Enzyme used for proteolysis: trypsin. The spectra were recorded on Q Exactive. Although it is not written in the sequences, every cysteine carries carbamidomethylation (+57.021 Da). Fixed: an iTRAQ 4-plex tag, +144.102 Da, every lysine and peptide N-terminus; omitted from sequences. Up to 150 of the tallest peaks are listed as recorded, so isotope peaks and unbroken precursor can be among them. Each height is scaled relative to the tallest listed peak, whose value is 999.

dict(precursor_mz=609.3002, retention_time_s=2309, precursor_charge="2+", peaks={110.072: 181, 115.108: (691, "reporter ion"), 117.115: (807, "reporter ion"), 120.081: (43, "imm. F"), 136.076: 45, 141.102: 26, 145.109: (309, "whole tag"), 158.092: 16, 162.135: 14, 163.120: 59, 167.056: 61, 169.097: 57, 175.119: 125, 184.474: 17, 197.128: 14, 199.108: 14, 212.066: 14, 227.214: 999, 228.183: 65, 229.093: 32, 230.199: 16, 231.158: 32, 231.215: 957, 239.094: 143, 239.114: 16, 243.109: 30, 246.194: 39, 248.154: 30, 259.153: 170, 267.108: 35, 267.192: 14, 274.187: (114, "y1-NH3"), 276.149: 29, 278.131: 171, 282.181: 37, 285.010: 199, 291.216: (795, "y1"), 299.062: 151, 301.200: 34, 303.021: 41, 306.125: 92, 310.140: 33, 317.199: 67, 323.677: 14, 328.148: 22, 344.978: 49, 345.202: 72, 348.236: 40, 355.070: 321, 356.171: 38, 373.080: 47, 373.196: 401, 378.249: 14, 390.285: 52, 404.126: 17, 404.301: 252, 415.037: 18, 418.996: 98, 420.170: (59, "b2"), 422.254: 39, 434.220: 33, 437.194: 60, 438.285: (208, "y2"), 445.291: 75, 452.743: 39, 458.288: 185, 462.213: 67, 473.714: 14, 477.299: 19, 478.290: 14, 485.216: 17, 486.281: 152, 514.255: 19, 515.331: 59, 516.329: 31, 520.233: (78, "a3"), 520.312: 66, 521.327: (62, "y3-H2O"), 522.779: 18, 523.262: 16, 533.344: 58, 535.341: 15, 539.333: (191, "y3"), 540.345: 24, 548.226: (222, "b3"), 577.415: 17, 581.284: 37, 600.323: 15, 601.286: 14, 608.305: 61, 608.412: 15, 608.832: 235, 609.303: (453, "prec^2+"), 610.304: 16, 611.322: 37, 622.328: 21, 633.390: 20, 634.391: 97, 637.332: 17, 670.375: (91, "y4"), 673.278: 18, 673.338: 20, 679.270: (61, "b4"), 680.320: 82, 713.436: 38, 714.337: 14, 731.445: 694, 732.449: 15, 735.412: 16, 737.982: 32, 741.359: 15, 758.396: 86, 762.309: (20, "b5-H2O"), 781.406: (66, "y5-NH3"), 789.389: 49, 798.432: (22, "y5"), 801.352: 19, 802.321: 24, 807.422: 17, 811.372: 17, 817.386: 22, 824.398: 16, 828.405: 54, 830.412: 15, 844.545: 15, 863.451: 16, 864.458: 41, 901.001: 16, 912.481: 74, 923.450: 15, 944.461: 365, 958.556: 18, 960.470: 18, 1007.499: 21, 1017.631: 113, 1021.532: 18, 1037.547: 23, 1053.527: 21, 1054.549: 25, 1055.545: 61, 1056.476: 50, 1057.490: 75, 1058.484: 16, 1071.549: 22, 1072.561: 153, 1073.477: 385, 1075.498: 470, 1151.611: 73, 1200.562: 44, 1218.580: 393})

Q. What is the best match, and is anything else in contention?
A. CN[+0.9840]QMTFK
Probability correct: 0.99

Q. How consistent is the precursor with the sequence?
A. Since the calculated m/z is 609.2985, the error works out to +2.8 ppm.

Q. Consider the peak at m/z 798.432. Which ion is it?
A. The annotation at m/z 798.432 is y5, which stands for the last 5 residues (QMTFK), charge 1+.

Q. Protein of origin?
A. Large ribosomal subunit protein uL23 (rplW, Q5F5S9), residues 28 to 34.

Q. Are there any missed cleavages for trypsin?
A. The peptide contains none.